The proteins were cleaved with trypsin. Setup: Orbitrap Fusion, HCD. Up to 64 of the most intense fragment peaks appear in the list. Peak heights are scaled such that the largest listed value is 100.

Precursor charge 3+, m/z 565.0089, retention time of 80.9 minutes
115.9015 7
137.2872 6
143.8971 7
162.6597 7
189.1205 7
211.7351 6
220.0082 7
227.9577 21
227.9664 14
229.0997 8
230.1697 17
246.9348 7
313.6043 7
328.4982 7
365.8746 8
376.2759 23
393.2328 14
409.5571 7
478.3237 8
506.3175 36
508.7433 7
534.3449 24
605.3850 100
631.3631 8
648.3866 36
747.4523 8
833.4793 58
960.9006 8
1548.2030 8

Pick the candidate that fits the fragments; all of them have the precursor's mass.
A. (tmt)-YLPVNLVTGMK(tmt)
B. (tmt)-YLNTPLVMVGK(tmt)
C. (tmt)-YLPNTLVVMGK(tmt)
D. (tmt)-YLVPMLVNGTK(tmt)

D, that is, (tmt)-YLVPMLVNGTK(tmt). Ion matches (b and y): 3 for A, 3 for B, 3 for C and 8 for D.

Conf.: very strong
Peak assignments: 229.0997 -> int(PM) | 230.1697 -> intact tag | 376.2759 -> y1 | 393.2328 -> b1 | 478.3237 -> a2 | 506.3175 -> b2 | 534.3449 -> y3 | 605.3850 -> b3 | 631.3631 -> y4-NH3 | 648.3866 -> y4 | 747.4523 -> y5 | 833.4793 -> b5